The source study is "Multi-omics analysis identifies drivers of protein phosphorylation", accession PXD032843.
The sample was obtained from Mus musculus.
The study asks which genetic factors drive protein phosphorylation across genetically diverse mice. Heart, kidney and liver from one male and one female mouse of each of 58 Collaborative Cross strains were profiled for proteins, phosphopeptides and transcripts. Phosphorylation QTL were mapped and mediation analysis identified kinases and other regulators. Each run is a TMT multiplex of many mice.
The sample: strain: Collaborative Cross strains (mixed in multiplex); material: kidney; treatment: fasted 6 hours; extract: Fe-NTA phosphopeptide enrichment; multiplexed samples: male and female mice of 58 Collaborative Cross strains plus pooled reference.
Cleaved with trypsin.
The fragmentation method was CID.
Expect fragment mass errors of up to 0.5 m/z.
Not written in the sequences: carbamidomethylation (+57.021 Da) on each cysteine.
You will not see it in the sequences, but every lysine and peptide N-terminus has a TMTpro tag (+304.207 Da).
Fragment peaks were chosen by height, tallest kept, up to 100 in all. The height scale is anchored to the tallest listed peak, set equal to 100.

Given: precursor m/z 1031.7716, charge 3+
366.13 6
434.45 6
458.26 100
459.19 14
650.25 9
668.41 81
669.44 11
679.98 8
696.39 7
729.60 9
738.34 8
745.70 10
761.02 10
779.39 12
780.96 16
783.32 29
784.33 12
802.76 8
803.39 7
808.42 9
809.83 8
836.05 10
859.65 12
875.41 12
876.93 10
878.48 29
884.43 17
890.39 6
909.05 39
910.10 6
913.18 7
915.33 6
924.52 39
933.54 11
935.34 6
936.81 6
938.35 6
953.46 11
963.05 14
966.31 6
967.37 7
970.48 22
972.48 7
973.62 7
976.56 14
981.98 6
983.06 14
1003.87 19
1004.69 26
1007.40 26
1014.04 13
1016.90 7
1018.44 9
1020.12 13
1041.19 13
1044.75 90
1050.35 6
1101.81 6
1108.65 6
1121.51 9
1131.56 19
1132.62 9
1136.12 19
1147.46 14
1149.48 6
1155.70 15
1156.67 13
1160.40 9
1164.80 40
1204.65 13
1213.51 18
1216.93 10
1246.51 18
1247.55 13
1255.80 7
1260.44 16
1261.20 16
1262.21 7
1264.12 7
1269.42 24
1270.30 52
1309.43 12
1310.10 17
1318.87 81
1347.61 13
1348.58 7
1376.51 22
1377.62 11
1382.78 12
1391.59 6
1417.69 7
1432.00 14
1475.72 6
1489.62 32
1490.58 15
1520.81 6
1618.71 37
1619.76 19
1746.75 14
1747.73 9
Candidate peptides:
1) ESEEVS[+79.9663]DSELEQTDSCTDPLPEGR	0.90
2) ESEEVSDS[+79.9663]ELEQTDSCTDPLPEGR	0.10
PTMs: phosphorylation on S6
Calculated mass: 3092.2978 Da
Error: -1.6 ppm
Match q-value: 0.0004
Species: Mus musculus
Neutral mass: 3092.293 Da
Order taken from the database: E1-E4, S6-D7, S8-E9, S15-C16, P19-L20, P21-R24
Peak labels, assuming the first: 458.26 = y4, 668.41 = y6, 783.32 = y7, 884.43 = y8, 1131.56 = y10, 1246.51 = y11, 1347.61 = y12, 1475.72 = y13, 738.34 = y13++, 802.76 = y14++, 859.65 = y15++, 967.37 = y17++, 1108.65 = y19++, 779.39 = b4, 878.48 = b5, 1160.40 = b7, 1376.51 = b9, 1489.62 = b10, 1618.71 = b11, 1746.75 = b12, 981.98 = b14++, 1318.87 = b20++, 1391.59 = b10-H3PO4, 696.39 = b10-H3PO4++, 1520.81 = b11-H3PO4, 875.41 = b13-H3PO4++, 976.56 = b15-H3PO4++, 1164.80 = b18-H3PO4++, 1204.65 = b18-H2O++, 1382.78 = b22-H3PO4++, 459.19 = y4 isotope, 669.44 = y6 isotope, 784.33 = y7 isotope, 1132.62 = y10 isotope, 1377.62 = b9 isotope, 1490.58 = b10 isotope, 1619.76 = b11 isotope, 1747.73 = b12 isotope